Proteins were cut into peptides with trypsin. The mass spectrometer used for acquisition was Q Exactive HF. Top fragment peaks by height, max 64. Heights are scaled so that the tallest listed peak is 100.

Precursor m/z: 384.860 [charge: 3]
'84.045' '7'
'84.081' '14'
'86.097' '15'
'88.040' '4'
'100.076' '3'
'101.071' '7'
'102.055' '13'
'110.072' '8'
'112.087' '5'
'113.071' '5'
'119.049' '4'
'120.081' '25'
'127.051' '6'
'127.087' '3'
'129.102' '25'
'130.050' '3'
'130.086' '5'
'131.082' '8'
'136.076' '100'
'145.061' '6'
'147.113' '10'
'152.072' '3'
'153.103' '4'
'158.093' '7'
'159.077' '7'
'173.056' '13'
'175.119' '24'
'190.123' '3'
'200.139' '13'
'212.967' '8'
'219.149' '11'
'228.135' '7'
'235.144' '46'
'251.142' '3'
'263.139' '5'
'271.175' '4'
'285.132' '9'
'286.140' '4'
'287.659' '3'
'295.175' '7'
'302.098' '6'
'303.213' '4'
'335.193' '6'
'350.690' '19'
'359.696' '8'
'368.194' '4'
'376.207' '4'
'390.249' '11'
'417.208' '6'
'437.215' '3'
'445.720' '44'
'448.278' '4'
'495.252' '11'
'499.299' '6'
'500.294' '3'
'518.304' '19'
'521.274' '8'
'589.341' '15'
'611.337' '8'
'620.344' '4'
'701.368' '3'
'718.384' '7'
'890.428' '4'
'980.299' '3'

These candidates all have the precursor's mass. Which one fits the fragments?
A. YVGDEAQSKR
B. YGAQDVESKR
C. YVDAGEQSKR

A fits best. Matched b and y ion counts: 13 for A, 4 for B and 8 for C.

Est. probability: 0.99
Peak assignments: 136.08 -> immonium Y | 235.14 -> a2 | 445.72 -> y8^2 | 175.12 -> y1 | 350.69 -> y6-18^2 | 518.30 -> y4 | 589.34 -> y5 | 84.08 -> immonium K-17 | 102.06 -> immonium E | 173.06 -> internal GD | 495.25 -> y9^2 | 390.25 -> y3 | 359.70 -> y6^2 | 84.05 -> immonium E-18 | 295.18 -> y5^2 | 101.07 -> immonium Q | 158.09 -> y1-17 | 718.38 -> y6 | 302.10 -> internal GDE | 417.21 -> y7^2 | 145.06 -> internal GD-28 | 263.14 -> b2 | 112.09 -> immonium R-17 | 890.43 -> y8 | 303.21 -> y2 | 88.04 -> immonium D | 251.14 -> y4-17^2 | 500.29 -> y4-18